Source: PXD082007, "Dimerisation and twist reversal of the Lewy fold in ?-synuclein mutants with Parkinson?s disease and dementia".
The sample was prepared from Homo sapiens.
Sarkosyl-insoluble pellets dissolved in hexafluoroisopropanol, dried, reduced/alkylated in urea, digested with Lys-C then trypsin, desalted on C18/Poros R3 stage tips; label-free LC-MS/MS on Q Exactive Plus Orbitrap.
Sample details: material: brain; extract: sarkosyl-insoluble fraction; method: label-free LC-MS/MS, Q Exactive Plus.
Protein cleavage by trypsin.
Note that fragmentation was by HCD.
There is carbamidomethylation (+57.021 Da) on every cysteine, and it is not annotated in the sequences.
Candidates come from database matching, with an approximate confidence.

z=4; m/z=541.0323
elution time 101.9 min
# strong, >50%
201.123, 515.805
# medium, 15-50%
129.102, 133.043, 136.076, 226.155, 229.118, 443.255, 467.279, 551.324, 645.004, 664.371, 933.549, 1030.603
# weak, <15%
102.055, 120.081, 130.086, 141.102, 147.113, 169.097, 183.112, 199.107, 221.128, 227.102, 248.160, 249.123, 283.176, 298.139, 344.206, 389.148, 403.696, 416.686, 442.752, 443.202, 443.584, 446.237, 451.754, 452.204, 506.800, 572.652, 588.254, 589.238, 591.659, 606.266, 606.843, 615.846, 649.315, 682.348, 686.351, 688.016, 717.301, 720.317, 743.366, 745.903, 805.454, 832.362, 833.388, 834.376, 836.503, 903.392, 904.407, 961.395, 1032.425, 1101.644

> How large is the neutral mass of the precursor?
Result 2160.100 Da; calc: (m/z − 1.00728) × 4.

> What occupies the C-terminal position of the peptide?
Lysine, written K.

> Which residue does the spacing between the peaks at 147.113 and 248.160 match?
The distance between the peaks is 101.047, which fits the residue mass of threonine (T), 101.048.

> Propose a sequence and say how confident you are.
VECGPKYPEAPPSVRFVTK, 0.99

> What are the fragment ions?
| m/z | ion |
|---|---|
| 515.805 | y9++ |
| 201.123 | a2 |
| 933.549 | y8 |
| 229.118 | b2 |
| 664.371 | y12++ |
| 467.279 | y8++ |
| 129.102 | y1-H2O |
| 551.324 | y10++ |
| 1030.603 | y9 |
| 136.076 | Imm-Y |
| 645.004 | y17+++ |
| 226.155 | internal PK |
| 133.043 | Imm-C(cam) |
| 227.102 | internal PE |
| 147.113 | y1 |
| 298.139 | internal PEA |
| 120.081 | Imm-F |
| 130.086 | y1-NH3 |
| 102.055 | Imm-E |
| 834.376 | b7 |
| 688.016 | y18+++ |
| 199.107 | internal PE-CO |
| 836.503 | y7 |
| 248.160 | y2 |
| 141.102 | internal AP-CO |
| 446.237 | internal GPKY |
| 591.659 | y16+++ |
| 283.176 | internal GPK |
| 344.206 | y9+++ |
| 506.800 | y9-H2O++ |
| 1101.644 | y10 |
| 615.846 | y11++ |
| 745.903 | y13++ |
| 686.351 | internal PKYPEA |
| 169.097 | internal AP |
| 389.148 | b3 |
| 572.652 | y15+++ |
| 606.843 | y11-H2O++ |

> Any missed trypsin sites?
No cut occurred after K6 and R15, so the count is 2.

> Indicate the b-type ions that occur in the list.
b2, b3 and b7.

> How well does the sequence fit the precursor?
That is an error of -1.7 ppm, since the calculated m/z is 541.0332.